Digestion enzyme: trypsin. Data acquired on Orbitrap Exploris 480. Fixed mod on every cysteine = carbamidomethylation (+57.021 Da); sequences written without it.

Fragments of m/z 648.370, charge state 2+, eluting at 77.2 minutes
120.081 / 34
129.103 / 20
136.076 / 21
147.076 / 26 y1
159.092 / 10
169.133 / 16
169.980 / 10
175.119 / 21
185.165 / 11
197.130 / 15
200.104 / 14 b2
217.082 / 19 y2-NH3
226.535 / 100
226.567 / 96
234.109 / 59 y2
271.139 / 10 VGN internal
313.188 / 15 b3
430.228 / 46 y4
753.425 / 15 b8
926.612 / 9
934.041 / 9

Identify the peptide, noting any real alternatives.
AQLAVGNVLPVSQ
Confidence: 99%
Next best: none in contention

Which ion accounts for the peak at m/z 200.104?
Assignment for m/z 200.104: b2, i.e. the first 2 residues (AQ), charge 1+.